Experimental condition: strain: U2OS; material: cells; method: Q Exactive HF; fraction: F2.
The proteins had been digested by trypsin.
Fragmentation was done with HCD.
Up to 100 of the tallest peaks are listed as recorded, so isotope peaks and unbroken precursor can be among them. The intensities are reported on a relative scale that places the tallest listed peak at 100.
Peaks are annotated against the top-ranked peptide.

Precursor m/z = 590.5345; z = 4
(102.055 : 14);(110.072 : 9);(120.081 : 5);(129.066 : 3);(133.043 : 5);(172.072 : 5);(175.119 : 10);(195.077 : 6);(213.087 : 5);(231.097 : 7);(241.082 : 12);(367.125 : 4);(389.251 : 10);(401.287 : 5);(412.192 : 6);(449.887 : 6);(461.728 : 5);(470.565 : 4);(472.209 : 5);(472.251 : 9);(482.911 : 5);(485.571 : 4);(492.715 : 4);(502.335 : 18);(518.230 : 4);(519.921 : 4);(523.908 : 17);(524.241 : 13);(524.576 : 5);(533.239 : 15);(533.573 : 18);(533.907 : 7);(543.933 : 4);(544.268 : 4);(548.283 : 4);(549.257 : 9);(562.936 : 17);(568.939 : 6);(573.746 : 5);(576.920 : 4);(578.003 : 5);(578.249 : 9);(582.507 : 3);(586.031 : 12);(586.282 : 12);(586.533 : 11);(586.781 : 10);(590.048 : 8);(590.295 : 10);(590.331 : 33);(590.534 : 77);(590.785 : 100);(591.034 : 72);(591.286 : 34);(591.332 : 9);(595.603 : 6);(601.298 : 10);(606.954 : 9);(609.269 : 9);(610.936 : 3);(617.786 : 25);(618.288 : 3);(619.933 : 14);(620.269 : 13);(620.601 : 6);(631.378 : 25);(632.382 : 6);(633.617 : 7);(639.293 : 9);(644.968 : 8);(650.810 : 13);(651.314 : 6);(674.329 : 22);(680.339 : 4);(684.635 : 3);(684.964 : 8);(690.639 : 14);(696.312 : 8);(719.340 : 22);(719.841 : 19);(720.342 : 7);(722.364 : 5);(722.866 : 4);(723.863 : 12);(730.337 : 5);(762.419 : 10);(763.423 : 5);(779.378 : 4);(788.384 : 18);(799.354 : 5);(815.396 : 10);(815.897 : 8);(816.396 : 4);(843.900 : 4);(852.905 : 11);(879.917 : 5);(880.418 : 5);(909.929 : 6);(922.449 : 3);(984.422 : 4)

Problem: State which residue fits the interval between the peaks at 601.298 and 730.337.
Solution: Gap of 129.039 observed, consistent with residue mass 129.043 for glutamate (E).

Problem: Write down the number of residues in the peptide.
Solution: Peptide length = 19 residues.

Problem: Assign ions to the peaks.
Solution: 175.119 = y1 +R | 389.251 = y3 +TI | 502.335 = y4 +I | 631.378 = y5 +E | 762.419 = y6 +M | 922.449 = y7 +C(cam) | 461.728 = y7^2 | 722.364 = y11^2 | 815.396 = y13^2 +GE | 543.933 = y13^3 | 879.917 = y14^2 +E | 472.251 = b4 | 601.298 = b5 +E | 730.337 = b6 +E | 650.810 = b11^2 | 719.340 = b12^2 +H | 799.354 = b13^2 +C(cam) | 533.239 = b13^3 | 576.920 = b14^3 +M | 619.933 = b15^3 +E | 586.031 = prec-18^4 | 586.282 = prec-17^4 | 590.534 = prec^4 | 102.055 = imm(E) | 110.072 = imm(H) | 133.043 = imm(C(cam)) | 533.573 = b13^3 13C | 533.907 = b13^3 13C2 | 544.268 = y13^3 13C | 586.533 = prec-17^4 13C | 586.781 = prec-17^4 13C2 | 590.785 = prec^4 13C | 591.034 = prec^4 13C2 | 591.286 = prec^4 13C3 | 620.269 = b15^3 13C | 620.601 = b15^3 13C2 | 632.382 = y5 13C | 651.314 = b11^2 13C | 719.841 = b12^2 13C | 720.342 = b12^2 13C2 | 722.866 = y11^2 13C | 763.423 = y6 13C | 815.897 = y13^2 13C | 816.396 = y13^2 13C2 | 880.418 = y14^2 13C

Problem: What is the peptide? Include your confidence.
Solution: {"RDSLEEGELRDHC(cam)MEITIR": "secure"}